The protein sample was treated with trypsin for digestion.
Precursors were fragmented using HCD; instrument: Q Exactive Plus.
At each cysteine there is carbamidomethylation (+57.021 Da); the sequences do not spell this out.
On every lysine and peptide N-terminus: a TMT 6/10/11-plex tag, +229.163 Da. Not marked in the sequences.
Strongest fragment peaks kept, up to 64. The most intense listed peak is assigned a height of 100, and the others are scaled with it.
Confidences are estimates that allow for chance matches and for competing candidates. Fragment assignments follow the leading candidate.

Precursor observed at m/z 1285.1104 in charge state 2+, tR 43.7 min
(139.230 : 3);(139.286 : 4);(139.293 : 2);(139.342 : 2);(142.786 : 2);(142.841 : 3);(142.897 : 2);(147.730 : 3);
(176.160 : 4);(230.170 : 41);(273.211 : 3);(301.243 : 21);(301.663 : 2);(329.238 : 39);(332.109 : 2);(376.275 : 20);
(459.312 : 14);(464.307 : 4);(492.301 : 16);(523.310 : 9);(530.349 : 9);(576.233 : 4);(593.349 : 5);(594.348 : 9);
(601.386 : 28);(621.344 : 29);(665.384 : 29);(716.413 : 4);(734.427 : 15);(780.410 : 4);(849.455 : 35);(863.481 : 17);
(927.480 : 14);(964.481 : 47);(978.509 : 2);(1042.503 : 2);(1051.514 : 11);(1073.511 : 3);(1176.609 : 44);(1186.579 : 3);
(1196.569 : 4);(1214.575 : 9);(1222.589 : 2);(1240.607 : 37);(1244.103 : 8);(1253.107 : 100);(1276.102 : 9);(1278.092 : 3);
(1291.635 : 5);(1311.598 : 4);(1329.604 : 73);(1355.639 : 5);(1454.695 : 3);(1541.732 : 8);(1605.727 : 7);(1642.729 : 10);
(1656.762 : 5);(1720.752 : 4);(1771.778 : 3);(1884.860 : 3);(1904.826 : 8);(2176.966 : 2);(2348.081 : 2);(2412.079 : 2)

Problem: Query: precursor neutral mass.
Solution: 2568.206 Da; that is (m/z − 1.00728) times 2.

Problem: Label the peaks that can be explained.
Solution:
- y1+ +K, 376.275
- y2+ +M(ox), 523.310
- y3+ +A, 594.348
- y4+ +A, 665.384
- y5+ +D, 780.410
- y6+ +F, 927.480
- y7+ +D, 1042.503
- y9+ +PT, 1240.607
- y10+ +D, 1355.639
- y12+ +SY, 1605.727
- y13+ +D, 1720.752
- b1+ +V, 329.238
- b2+ +Y, 492.301
- b3+ +E, 621.344
- b4+ +L, 734.427
- b5+ +D, 849.455
- b6+ +D, 964.481
- b7+ +S, 1051.514
- b8+ +Y, 1214.575
- b9+ +D, 1329.604
- b12+ +PTD, 1642.729
- b14+ +FD, 1904.826
- y2-CH4SO+, 459.312
- y3-CH4SO+, 530.349
- y4-CH4SO+, 601.386
- y6-CH4SO+, 863.481
- y7-CH4SO+, 978.509
- y9-CH4SO+, 1176.609
- y9-H2O+, 1222.589
- y10-CH4SO+, 1291.635
- y11-CH4SO+, 1454.695
- y12-CH4SO+, 1541.732
- y13-CH4SO+, 1656.762
- y15-CH4SO+, 1884.860
- y17-CH4SO+, 2176.966
- b4-H2O+, 716.413
- b8-H2O+, 1196.569
- b9-H2O+, 1311.598
- b13-H2O+, 1771.778
- a1+, 301.243
- a2+, 464.307
- a3+, 593.349
- a8+, 1186.579
- precursor-CH4SO++, 1253.107
- precursor-H2O++, 1276.102
- int. PTDFD, 576.233
- intact tag, 230.170

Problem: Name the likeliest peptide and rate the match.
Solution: VYELDDSYDPTDFDAAM(ox)K 99%

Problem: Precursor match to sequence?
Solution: Since the calculated m/z is 1285.1064, the error works out to +3.1 ppm.